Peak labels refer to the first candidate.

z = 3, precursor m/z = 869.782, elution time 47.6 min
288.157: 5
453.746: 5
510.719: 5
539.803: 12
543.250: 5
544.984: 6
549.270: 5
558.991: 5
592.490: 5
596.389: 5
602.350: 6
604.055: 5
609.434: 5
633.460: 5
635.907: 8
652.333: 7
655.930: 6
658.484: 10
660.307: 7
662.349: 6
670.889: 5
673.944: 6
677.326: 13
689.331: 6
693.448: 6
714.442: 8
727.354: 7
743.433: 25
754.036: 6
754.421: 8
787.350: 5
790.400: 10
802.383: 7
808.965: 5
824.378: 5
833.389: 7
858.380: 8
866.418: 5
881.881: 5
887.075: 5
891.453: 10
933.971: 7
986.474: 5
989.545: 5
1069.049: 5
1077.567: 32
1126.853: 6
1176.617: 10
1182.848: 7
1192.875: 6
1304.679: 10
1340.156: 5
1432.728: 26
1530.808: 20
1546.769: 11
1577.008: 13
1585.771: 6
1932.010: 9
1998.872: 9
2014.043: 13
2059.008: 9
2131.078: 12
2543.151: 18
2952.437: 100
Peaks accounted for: 288.157 is b3, 453.746 is y8²⁺, 549.270 is b5, 660.307 is b6-NH3, 677.326 is b6, 743.433 is y7, 790.400 is b7, 891.453 is b8, 1077.567 is y10, 1176.617 is y11, 1304.679 is y12, 1432.728 is y13, 1530.808 is b14, 1546.769 is y14
Match: TSVFNQLTGLNQQVGNYPGITVEK, confident
Mods: none
Elemental formula: C115H183N31O38
Monoisotopic mass: 2606.3340 Da
Share of listed intensity explained: 30%
Bond coverage: 12 of 23
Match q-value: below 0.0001
Neutral mass: 2606.324 Da
Order not shown by the fragments: T1-V3, F4-N5, G9-L10, G15-N16, P18-K24

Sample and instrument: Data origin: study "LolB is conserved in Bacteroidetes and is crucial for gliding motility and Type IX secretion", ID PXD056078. Sampled organism(s): Flavobacterium johnsoniae. Peptides were produced with trypsin as the protease. Data were collected on timsTOF Pro.